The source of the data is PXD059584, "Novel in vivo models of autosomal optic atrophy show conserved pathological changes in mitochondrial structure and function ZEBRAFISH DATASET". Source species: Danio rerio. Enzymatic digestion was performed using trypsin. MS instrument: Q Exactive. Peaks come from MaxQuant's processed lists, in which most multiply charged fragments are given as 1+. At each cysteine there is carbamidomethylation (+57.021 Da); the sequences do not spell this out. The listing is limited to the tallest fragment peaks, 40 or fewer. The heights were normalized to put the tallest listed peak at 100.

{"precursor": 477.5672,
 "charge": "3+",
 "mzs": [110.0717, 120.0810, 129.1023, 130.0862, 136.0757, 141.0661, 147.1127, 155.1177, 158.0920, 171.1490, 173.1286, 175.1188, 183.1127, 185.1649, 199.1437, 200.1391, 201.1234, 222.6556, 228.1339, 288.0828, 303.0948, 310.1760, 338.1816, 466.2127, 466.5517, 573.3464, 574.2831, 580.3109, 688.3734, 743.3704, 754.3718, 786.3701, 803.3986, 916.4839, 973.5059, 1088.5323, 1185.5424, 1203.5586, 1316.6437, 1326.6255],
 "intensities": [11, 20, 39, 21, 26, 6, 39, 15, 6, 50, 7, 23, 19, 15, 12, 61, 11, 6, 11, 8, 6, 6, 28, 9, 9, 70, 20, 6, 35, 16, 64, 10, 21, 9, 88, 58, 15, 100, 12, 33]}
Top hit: NLDDGLDDERLR
ID confidence: 0.50
Also possible: NLDDGIDDERLR - 0.50
These differ only by I and L, which have the same mass.
Ion assignments, assuming the first: 175.1188 (y1), 222.6556 (y3(2+)), 573.3464 (y4), 688.3734 (y5), 803.3986 (y6), 916.4839 (y7), 973.5059 (y8), 1088.5323 (y9), 1203.5586 (y10), 1316.6437 (y11), 228.1339 (b2), 158.0920 (y1-17), 786.3701 (y6-17), 1185.5424 (y10-18), 200.1391 (a2), 288.0828 (internal-DDG)